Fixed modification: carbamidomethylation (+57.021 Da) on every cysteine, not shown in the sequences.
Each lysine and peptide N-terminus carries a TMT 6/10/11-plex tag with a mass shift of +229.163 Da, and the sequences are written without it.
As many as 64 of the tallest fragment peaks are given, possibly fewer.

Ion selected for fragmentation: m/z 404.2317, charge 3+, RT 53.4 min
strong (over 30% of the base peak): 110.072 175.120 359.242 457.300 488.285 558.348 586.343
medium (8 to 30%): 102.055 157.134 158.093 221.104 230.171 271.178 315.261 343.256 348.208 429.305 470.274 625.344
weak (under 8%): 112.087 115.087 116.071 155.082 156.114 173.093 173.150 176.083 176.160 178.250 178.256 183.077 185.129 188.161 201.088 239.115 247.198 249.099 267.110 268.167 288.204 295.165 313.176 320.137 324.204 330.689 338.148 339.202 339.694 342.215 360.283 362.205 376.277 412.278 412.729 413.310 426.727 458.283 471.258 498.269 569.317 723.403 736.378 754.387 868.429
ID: LNEHEAIR
Estimated confidence: 99%
Molecular formula: C49[13C]4H88N15[15N]O16
Monoisotopic mass: 1209.6669 Da
Precursor error: +5.3 ppm
Explained intensity: 87%
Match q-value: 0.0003
From protein: Uncharacterized protein (Dhaf_0913, B8FY89)
Position in protein: 450-457
Precursor neutral mass: 1209.673 Da
Annotated peaks: 102.06 = imm(E), 110.07 = imm(H), 112.09 = imm(R-NH3), 157.13 = internal AI-CO, 158.09 = y1-NH3, 173.09 = internal EA-CO, 175.12 = y1, 183.08 = internal EA-H2O, 185.13 = internal AI, 201.09 = internal EA, 230.17 = tag ion, 239.12 = internal EH-CO, 249.10 = internal EH-H2O, 267.11 = internal EH, 271.18 = y2-NH3, 288.20 = y2, 313.18 = y5 2+, 315.26 = a1, 320.14 = internal HEA-H2O, 338.15 = internal HEA, 342.22 = y3-NH3, 343.26 = b1, 359.24 = y3, 362.21 = b4 2+, 426.73 = b5 2+, 429.31 = a2, 457.30 = b2, 470.27 = y4-H2O, 471.26 = y4-NH3, 488.29 = y4, 558.35 = a3, 569.32 = b3-NH3, 586.34 = b3, 625.34 = y5, 723.40 = b4, 736.38 = y6-H2O, 754.39 = y6, 868.43 = y7

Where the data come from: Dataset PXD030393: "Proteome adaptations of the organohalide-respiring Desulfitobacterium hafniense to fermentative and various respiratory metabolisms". The sample originates from Desulfitobacterium hafniense DCB-2. Sample details: strain: DCB-2; material: cells; extract: OFF-Gel peptide fraction; fraction: 05. Proteins were digested with trypsin. Instrument: Orbitrap Fusion Lumos, HCD.